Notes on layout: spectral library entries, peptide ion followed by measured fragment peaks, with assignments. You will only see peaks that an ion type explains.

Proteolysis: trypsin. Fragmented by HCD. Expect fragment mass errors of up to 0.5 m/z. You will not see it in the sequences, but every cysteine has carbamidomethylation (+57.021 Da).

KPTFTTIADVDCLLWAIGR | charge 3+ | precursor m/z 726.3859
157.03 [40] "y1-H2O",
158.08 [56] "y1-NH3",
159.06 [162] "imm. W",
175.05 [135] "y1",
215.06 [146] "y2-NH3",
232.09 [307] "y2",
345.16 [167] "y3",
416.25 [479] "y4",
417.20 [56] "y4 isotope",
474.11 [60] "b4",
488.18 [103] "b9++",
575.25 [73] "b5",
585.30 [60] "y5-NH3",
595.23 [39] "b11++",
602.35 [999] "y5",
603.24 [230] "y5 isotope",
658.33 [94] "b6-H2O",
676.32 [162] "b6",
715.37 [770] "y6",
716.21 [222] "y6 isotope",
761.39 [63] "a7",
771.41 [54] "b7-H2O",
789.36 [284] "b7",
828.44 [299] "y7",
829.44 [67] "y7 isotope",
842.44 [43] "b8-H2O",
860.45 [108] "b8",
957.38 [52] "b9-H2O",
975.46 [491] "b9",
988.48 [257] "y8",
989.40 [85] "y8 isotope",
1074.53 [123] "b10",
1103.53 [295] "y9",
1104.52 [73] "y9 isotope",
1189.47 [167] "b11",
1190.47 [63] "b11 isotope",
1349.60 [92] "b12",
1462.64 [61] "b13",
1575.71 [44] "b14"
P(correct): 99%

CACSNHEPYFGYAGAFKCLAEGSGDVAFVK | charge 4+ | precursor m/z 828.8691
147.07 [360] "y1",
204.01 [707] "a2",
232.01 [368] "b2",
246.02 [596] "y2",
392.12 [289] "b3",
430.08 [469] "b7++",
464.14 [573] "y4",
545.27 [307] "y5-H2O",
563.29 [911] "y5",
564.47 [266] "y5 isotope",
662.14 [507] "b11++",
735.43 [309] "y7",
743.69 [228] "b12++",
807.80 [221] "b14++",
842.22 [230] "b7-NH3",
859.16 [999] "b7",
879.42 [520] "y9",
1008.46 [485] "y10",
1009.50 [251] "y10 isotope",
1079.44 [345] "y11",
1119.31 [562] "b9",
1192.51 [248] "y12",
1352.61 [331] "y13"
P(correct): 99%